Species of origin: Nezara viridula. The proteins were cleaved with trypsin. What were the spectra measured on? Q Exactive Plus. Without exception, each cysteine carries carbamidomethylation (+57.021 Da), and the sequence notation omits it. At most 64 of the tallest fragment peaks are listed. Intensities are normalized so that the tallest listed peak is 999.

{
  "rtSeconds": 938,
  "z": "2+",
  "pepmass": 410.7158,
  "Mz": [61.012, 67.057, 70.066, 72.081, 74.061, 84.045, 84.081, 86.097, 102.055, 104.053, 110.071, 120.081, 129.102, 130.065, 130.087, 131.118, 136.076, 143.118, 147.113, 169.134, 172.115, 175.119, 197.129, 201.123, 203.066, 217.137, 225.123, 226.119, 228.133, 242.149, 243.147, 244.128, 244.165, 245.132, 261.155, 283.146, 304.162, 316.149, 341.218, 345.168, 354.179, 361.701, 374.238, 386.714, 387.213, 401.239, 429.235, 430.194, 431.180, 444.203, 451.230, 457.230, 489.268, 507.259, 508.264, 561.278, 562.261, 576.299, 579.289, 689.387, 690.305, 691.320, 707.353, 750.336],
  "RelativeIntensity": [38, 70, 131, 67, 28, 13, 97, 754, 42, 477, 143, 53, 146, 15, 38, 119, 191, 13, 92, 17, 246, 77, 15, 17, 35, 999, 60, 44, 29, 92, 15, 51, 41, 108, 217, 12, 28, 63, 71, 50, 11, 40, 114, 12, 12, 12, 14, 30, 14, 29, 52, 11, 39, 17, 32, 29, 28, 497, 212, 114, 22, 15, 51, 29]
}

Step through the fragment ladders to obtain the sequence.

At charge 2+, a precursor m/z of 410.7158 gives a neutral mass of 819.417 Da.

y series, read from the C-terminus, starting from water plus a proton (19.018):
y1 147.113: +128.095 = K
y2 261.155: +114.042 = N
y3 374.238: +113.083 = L/I
y4 489.268: +115.030 = D
y5 576.299: +87.031 = S
y6 689.387: +113.088 = L/I
Last y ion to whole peptide (MH+): 131.04 = M

The peptide assignment is MISDINK, for which the calculated mass is 819.416 Da. These steps cannot tell L from I.

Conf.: high, 99%
Interpreted peaks: 84.081 imm. K-NH3 | 86.097 imm. L/I | 104.053 imm. M | 129.102 y1-H2O | 130.087 y1-NH3 | 147.113 y1 | 201.123 IS internal | 203.066 SD internal | 217.137 a2 | 228.133 IN internal | 243.147 y2-H2O | 244.128 y2-NH3 | 245.132 b2 | 261.155 y2 | 316.149 ISD internal | 374.238 y3 | 429.235 ISDI internal | 430.194 SDIN internal | 489.268 y4 | 576.299 y5 | 689.387 y6